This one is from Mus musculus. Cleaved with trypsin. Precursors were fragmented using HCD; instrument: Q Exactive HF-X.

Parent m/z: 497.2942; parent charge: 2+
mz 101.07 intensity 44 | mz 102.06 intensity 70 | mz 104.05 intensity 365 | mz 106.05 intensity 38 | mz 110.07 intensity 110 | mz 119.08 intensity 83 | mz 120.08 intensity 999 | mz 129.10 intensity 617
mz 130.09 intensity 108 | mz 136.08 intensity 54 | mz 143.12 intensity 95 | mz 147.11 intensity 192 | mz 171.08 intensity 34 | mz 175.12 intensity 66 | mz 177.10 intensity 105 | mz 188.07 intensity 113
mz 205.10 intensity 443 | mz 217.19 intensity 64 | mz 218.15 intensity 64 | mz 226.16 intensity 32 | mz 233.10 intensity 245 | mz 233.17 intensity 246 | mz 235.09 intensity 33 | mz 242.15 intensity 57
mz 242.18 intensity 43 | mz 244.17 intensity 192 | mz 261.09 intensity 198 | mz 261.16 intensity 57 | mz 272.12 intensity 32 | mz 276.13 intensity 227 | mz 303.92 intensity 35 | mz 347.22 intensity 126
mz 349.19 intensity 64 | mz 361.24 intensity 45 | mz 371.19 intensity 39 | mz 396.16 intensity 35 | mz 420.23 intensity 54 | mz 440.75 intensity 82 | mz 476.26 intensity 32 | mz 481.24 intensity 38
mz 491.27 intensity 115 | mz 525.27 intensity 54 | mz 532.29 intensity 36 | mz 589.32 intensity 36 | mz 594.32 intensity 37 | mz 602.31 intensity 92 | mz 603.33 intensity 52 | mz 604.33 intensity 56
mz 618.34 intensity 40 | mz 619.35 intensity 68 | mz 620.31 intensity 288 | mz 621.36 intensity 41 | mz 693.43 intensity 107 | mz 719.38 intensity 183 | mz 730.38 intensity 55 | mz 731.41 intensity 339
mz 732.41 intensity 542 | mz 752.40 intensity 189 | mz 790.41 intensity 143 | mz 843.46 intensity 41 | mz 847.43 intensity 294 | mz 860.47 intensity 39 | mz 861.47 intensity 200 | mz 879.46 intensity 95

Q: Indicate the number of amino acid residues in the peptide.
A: Its length is 8 residues.

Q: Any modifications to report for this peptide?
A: No, none to report.

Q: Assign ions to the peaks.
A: 147.11 y1 +K; 244.17 y2 +P; 621.36 y5 +TYL; 752.40 y6 +M; 440.75 y7++ +K; 242.18 b2 +LK; 129.10 y1-H2O; 130.09 y1-NH3; 226.16 y2-H2O; 604.33 y5-NH3; 620.31 b5-NH3; 732.41 b6-H2O; 396.16 int. MTY; 104.05 imm(M); 136.08 imm(Y)

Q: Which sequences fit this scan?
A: LKMTYLPK
Posterior probability: 98%
Probable co-eluting peptide: FGAVEAAMAK (2+), giving 205.10 b2; 218.15 y2; 276.13 b3; 349.19 y3; 420.23 y4; 491.27 y5; 719.38 y7; 790.41 y8; 847.43 y9